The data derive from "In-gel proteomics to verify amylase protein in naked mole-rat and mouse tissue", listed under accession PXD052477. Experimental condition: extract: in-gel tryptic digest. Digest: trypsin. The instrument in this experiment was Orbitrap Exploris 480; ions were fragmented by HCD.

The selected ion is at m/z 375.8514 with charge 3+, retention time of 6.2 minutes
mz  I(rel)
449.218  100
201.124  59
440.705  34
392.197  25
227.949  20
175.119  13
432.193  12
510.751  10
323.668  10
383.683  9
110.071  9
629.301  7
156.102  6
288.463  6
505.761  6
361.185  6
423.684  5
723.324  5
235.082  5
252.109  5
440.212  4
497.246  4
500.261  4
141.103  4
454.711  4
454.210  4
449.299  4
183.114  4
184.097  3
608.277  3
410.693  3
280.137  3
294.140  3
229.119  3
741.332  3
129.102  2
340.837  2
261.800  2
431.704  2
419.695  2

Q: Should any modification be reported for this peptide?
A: Negative.

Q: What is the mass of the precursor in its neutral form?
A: 1124.532 Da [(m/z − 1.00728) × 3].

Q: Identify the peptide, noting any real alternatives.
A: DINHERGER
Reliability: 0.99

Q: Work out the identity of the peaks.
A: 110.071 -> imm. H | 175.119 -> y1 | 201.124 -> a2 | 229.119 -> b2 | 252.109 -> NH internal | 261.800 -> y6^3+ | 323.668 -> y5^2+ | 361.185 -> y3 | 383.683 -> y6-NH3^2+ | 392.197 -> y6^2+ | 440.212 -> y7-H2O^2+ | 440.705 -> y7-NH3^2+ | 449.218 -> y7^2+ | 497.246 -> y8-NH3^2+ | 500.261 -> y4-NH3 | 505.761 -> y8^2+ | 629.301 -> y5-NH3